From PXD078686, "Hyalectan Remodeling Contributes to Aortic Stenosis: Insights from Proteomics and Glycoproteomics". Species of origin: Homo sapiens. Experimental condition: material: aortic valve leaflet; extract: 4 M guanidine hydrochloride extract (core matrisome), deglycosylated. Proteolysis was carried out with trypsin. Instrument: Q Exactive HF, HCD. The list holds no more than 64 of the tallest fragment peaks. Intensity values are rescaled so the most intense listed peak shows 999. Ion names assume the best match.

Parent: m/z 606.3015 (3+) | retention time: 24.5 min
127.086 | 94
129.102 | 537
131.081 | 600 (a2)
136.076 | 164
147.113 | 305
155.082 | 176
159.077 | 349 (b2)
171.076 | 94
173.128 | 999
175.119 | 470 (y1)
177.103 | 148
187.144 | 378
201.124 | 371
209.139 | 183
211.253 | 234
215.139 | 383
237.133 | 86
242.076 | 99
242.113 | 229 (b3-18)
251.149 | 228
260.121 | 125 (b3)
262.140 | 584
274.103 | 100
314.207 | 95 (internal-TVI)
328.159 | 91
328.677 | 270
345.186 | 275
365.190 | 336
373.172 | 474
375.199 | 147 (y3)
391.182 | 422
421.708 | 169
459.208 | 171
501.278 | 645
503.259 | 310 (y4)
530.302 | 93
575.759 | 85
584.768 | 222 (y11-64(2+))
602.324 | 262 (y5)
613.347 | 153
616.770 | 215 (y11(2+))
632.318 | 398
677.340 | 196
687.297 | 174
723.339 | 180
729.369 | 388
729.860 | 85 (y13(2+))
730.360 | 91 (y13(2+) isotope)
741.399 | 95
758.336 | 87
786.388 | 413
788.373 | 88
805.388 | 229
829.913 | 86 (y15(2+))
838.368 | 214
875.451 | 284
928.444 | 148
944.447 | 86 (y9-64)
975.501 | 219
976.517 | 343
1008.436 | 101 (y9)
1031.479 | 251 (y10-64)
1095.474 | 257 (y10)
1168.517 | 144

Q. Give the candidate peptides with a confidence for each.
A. SATVILHSGSDM(ox)VQAER
Est. probability: 0.99
Could also be: nothing close

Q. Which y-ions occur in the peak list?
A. y1, y3, y4, y5, y9, y10, y11, y13 and y15.